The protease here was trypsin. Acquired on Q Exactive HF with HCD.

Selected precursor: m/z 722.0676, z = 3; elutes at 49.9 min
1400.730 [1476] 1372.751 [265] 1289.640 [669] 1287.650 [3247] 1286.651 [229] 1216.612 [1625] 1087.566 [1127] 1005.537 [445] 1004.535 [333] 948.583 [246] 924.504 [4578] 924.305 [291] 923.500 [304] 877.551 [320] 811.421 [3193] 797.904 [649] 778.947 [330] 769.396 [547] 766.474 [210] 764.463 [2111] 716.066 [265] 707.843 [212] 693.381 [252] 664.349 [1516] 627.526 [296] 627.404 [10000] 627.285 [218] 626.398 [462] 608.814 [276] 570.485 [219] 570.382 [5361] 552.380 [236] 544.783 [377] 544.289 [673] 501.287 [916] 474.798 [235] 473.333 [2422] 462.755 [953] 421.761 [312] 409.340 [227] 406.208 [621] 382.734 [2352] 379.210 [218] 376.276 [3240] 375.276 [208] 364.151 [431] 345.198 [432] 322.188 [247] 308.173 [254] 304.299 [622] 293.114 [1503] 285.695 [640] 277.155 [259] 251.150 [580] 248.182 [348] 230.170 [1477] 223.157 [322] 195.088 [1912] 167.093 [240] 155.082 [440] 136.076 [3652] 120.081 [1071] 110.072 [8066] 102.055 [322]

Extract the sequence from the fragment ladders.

Precursor (3+) at m/z 722.0676: neutral mass 2163.181 Da.

y fragments, read from the C-terminus, starting with one water and one proton (19.018):
y1 376.276: +357.258 = K(+229.16)
y2 473.333: +97.057 = P
y3 570.382: +97.049 = P
y4 627.404: +57.022 = G
y5 764.463: +137.059 = H
y6 877.551: +113.088 = L/I
y7 948.583: +71.032 = A
From the last y ion to the intact peptide (MH+): 1215.61 = a stretch of undetermined residues

The b ladder begins at 1.007 (a proton) and is read from the N-terminus:
b1 345.198: +344.191 = D with the terminal +229.16
b ion 501.287: +156.089 = a mass that would fit R, or G + V
b ion 664.349: +163.062 = Y
b ion 811.421: +147.072 = F
b ion 924.504: +113.083 = L/I
b ion 1087.566: +163.062 = Y
b ion 1216.612: +129.046 = E
b ion 1287.650: +71.038 = A
b ion 1400.730: +113.080 = L/I

These singly charged ions give only part of the sequence: [+229.1629]-D{156.089}YFLYEALHGPPK[+229.1629]. Any L could be I.

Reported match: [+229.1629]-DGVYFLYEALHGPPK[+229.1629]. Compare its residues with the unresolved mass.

GV accounts for the 156.089 gap (calc. 156.090).
Peptide mass: 2163.177 Da (calculated).

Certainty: 0.99
Peak identities: 376.276 [y1], 473.333 [y2], 570.382 [y3], 285.695 [y3++], 627.404 [y4], 764.463 [y5], 382.734 [y5++], 877.551 [y6], 948.583 [y7], 474.798 [y7++], 345.198 [b1], 501.287 [b3], 664.349 [b4], 811.421 [b5], 924.504 [b6], 1087.566 [b7], 1216.612 [b8], 1287.650 [b9], 1400.730 [b10], 769.396 [b11++], 797.904 [b12++], 716.066 [p-H2O+++], 155.082 [internal GP], 167.093 [internal HG-CO], 195.088 [internal HG], 223.157 [internal LH-CO], 251.150 [internal LH], 277.155 [internal LY], 293.114 [internal YE], 308.173 [internal LHG], 322.188 [internal ALH], 364.151 [internal YEA], 379.210 [internal ALHG], 102.055 [immonium E], 110.072 [immonium H], 120.081 [immonium F], 136.076 [immonium Y], 230.170 [intact tag]